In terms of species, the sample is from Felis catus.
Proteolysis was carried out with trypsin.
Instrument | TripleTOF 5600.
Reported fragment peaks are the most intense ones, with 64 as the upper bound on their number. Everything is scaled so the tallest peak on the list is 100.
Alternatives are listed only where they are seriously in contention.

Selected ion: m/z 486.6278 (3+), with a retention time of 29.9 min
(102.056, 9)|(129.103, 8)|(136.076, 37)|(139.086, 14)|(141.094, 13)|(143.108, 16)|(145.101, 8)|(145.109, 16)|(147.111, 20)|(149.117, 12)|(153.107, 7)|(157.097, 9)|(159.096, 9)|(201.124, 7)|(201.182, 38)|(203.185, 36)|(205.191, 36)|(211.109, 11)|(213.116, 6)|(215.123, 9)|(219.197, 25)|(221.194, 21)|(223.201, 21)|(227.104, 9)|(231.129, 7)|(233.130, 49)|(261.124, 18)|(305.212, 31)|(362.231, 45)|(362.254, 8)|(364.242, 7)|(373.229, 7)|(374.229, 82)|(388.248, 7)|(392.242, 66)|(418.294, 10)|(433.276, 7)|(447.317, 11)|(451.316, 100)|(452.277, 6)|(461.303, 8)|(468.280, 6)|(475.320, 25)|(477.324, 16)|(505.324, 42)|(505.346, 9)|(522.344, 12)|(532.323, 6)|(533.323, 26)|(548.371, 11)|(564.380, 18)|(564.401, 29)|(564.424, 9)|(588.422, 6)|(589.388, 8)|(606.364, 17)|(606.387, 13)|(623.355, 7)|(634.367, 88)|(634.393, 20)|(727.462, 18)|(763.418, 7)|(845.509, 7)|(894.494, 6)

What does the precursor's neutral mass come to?
The expression (m/z − 1.00728) × 3 evaluates to 1456.862 Da.

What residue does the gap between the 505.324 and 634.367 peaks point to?
The gap equals 129.043 and corresponds to glutamate (E), which has a residue mass of 129.043.

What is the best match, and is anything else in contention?
[iTRAQ8plex]-SIEPYLK[iTRAQ8plex]
Certainty: 85%

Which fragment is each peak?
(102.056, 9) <unassigned>|(129.103, 8) <unassigned>|(136.076, 37) <immonium Y>|(139.086, 14) <unassigned>|(141.094, 13) <unassigned>|(143.108, 16) <unassigned>|(145.101, 8) <unassigned>|(145.109, 16) <unassigned>|(147.111, 20) <unassigned>|(149.117, 12) <unassigned>|(153.107, 7) <unassigned>|(157.097, 9) <unassigned>|(159.096, 9) <unassigned>|(201.124, 7) <unassigned>|(201.182, 38) <unassigned>|(203.185, 36) <unassigned>|(205.191, 36) <unassigned>|(211.109, 11) <unassigned>|(213.116, 6) <unassigned>|(215.123, 9) <unassigned>|(219.197, 25) <unassigned>|(221.194, 21) <unassigned>|(223.201, 21) <unassigned>|(227.104, 9) <unassigned>|(231.129, 7) <unassigned>|(233.130, 49) <unassigned>|(261.124, 18) <unassigned>|(305.212, 31) <cleaved tag>|(362.231, 45) <unassigned>|(362.254, 8) <unassigned>|(364.242, 7) <unassigned>|(373.229, 7) <unassigned>|(374.229, 82) <unassigned>|(388.248, 7) <unassigned>|(392.242, 66) <b1+>|(418.294, 10) <unassigned>|(433.276, 7) <unassigned>|(447.317, 11) <unassigned>|(451.316, 100) <y1+>|(452.277, 6) <unassigned>|(461.303, 8) <unassigned>|(468.280, 6) <y5-H2O++>|(475.320, 25) <unassigned>|(477.324, 16) <unassigned>|(505.324, 42) <b2+>|(505.346, 9) <unassigned>|(522.344, 12) <unassigned>|(532.323, 6) <unassigned>|(533.323, 26) <unassigned>|(548.371, 11) <unassigned>|(564.380, 18) <unassigned>|(564.401, 29) <y2+>|(564.424, 9) <unassigned>|(588.422, 6) <unassigned>|(589.388, 8) <unassigned>|(606.364, 17) <unassigned>|(606.387, 13) <unassigned>|(623.355, 7) <unassigned>|(634.367, 88) <b3+>|(634.393, 20) <unassigned>|(727.462, 18) <y3+>|(763.418, 7) <unassigned>|(845.509, 7) <unassigned>|(894.494, 6) <b5+>

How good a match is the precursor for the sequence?
The calculated m/z equals 486.6323; accordingly, the error equals -9.3 ppm.

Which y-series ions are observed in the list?
y1, y2 and y3.

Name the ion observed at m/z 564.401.
mz=564.401; ion=y2+; description=the last 2 residues (LK), charge 1+

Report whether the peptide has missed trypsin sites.
No, none.